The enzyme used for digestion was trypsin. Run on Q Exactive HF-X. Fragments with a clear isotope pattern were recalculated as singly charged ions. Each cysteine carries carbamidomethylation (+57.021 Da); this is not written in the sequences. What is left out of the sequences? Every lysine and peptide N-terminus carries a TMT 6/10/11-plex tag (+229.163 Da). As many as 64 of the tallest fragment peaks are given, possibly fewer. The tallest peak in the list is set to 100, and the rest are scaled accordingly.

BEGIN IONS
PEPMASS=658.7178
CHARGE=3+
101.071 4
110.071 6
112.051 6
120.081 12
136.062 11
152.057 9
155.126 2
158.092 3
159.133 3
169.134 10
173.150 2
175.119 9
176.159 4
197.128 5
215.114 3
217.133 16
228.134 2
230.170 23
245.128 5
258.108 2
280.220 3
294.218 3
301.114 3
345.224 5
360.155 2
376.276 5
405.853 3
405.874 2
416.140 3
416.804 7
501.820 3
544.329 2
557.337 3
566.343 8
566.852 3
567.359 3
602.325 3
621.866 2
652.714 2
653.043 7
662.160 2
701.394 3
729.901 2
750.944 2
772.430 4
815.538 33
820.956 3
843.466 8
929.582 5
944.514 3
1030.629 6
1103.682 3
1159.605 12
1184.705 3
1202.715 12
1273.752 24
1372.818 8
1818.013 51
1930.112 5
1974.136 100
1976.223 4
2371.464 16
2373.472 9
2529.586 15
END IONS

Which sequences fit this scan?
KLDNTTAAVQELGR, probability 99%

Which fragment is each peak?
1974.14 prec, 815.54 b3, 1273.75 b8, 230.17 tag ion, 1159.61 y11, 1202.72 b7, 175.12 y1, 1372.82 b9, 843.47 y8, 566.34 b6^2, 653.04 prec-17^3, 1030.63 b5, 345.22 y3, 929.58 b4, 101.07 imm. Q, 772.43 y7, 557.34 b6-18^2, 701.39 y6, 602.33 y5, 944.51 y9, 294.22 b1^2, 215.11 y2-17, 1184.71 b7-18, 158.09 y1-17, 652.71 prec-18^3, 750.94 b10^2

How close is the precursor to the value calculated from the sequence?
The calculated m/z equals 658.7177; accordingly, the error equals +0.2 ppm.